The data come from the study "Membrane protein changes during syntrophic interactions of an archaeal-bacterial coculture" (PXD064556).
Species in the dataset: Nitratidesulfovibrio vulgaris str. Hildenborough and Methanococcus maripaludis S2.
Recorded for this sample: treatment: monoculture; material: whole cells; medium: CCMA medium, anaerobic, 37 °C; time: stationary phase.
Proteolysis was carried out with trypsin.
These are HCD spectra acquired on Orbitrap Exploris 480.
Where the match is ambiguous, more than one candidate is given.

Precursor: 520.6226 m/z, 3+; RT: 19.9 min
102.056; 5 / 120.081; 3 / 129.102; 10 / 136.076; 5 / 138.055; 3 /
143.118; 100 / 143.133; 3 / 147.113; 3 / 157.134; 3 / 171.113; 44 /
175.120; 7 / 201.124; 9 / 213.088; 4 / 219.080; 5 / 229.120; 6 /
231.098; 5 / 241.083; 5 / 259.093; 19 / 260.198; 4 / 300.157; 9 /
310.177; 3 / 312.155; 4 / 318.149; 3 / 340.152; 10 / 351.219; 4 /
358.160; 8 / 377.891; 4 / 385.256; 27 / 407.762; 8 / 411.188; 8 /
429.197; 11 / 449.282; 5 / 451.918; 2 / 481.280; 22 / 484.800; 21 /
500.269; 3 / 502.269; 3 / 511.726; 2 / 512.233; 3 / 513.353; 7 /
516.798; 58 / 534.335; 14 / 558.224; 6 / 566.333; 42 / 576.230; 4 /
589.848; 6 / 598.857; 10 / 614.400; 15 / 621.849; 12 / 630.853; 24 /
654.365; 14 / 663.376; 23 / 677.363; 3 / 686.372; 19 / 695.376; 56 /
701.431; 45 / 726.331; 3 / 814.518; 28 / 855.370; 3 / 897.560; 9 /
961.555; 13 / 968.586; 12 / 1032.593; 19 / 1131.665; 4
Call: AVEEVAM(+15.99)ISTKPLR
Match confidence: 99%
Error: +4.5 ppm; From protein: Small ribosomal subunit protein eS17 (rps17e, Q6LZP7); Residues: 34-47; Organism: Methanococcus maripaludis; Measured neutral mass: 1558.846 Da; Order not fixed by the main ion series: A1-V2, P12-L13
Peak identities:
102.056; 5 = Imm-E / 120.081; 3 = ? / 129.102; 10 = ? / 136.076; 5 = ? / 138.055; 3 = ? /
143.118; 100 = a2 / 143.133; 3 = ? / 147.113; 3 = ? / 157.134; 3 = ? / 171.113; 44 = b2 /
175.120; 7 = y1 / 201.124; 9 = internal IS / 213.088; 4 = ? / 219.080; 5 = internal AM(+15.99) / 229.120; 6 = internal VE /
231.098; 5 = internal EE-CO / 241.083; 5 = internal EE-H2O / 259.093; 19 = internal EE / 260.198; 4 = ? / 300.157; 9 = b3 /
310.177; 3 = ? / 312.155; 4 = ? / 318.149; 3 = internal VAM(+15.99) / 340.152; 10 = internal VEE-H2O / 351.219; 4 = y6++ /
358.160; 8 = internal VEE / 377.891; 4 = ? / 385.256; 27 = y3 / 407.762; 8 = y7++ / 411.188; 8 = b4-H2O /
429.197; 11 = b4 / 449.282; 5 = y8-CH4SO++ / 451.918; 2 = ? / 481.280; 22 = y8++ / 484.800; 21 = y9-CH4SO++ /
500.269; 3 = ? / 502.269; 3 = ? / 511.726; 2 = ? / 512.233; 3 = ? / 513.353; 7 = y4 /
516.798; 58 = y9++ / 534.335; 14 = y10-CH4SO++ / 558.224; 6 = ? / 566.333; 42 = y10++ / 576.230; 4 = ? /
589.848; 6 = ? / 598.857; 10 = y11-CH4SO++ / 614.400; 15 = y5 / 621.849; 12 = y11-H2O++ / 630.853; 24 = y11++ /
654.365; 14 = ? / 663.376; 23 = y12-CH4SO++ / 677.363; 3 = ? / 686.372; 19 = y12-H2O++ / 695.376; 56 = y12++ /
701.431; 45 = y6 / 726.331; 3 = ? / 814.518; 28 = y7 / 855.370; 3 = ? / 897.560; 9 = y8-CH4SO /
961.555; 13 = y8 / 968.586; 12 = y9-CH4SO / 1032.593; 19 = y9 / 1131.665; 4 = y10